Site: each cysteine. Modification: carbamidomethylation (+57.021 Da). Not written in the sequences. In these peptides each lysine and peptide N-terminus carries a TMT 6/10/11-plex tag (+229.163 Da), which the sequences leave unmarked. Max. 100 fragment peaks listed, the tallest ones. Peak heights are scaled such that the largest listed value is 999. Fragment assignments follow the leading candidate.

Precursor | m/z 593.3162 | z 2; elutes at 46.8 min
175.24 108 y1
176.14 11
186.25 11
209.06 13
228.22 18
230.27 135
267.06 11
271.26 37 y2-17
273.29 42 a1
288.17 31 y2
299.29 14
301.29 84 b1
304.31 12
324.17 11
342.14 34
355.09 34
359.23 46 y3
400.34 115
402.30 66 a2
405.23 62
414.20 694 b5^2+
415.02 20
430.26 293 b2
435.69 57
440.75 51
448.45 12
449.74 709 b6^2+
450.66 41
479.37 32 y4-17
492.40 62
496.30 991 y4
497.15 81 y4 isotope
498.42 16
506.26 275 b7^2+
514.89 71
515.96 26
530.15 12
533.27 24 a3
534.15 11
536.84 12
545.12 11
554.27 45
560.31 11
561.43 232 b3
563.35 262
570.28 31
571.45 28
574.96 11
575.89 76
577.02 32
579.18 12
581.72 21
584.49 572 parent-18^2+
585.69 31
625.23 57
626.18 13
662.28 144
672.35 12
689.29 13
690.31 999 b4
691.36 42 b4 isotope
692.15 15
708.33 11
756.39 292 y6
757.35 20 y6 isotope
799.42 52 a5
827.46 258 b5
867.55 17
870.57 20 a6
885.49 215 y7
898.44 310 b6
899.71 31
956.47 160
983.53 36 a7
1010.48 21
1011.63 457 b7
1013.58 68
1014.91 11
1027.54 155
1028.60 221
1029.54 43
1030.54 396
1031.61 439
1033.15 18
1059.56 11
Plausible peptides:
- AEMEHALR, probability 99%
Formula: C47[13C]4H85N14[15N]O15S | Calculated monoisotopic mass: 1184.6175 Da | Precursor mass error: +0.3 ppm | Share of listed intensity explained: 68% | Backbone bonds with an ion: 7 of 7 | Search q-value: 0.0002 | Protein: 60S ribosomal protein L36 (PAPYR_3021, A0ABQ8UQQ6) | Location: 80-87 | Observed mass: 1184.618 Da

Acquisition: The origin of the sample is Paratrimastix pyriformis. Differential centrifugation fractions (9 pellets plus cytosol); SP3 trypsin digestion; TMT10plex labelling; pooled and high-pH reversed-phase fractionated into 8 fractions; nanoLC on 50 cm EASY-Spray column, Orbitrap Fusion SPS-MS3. Sample conditions: material: cells; tmt channels: differential centrifugation subcellular fractions (LOPIT). The sample was digested using trypsin. MS/MS on Orbitrap Fusion, fragmentation by CID. MS2 resolution: low (0.5 m/z tolerance).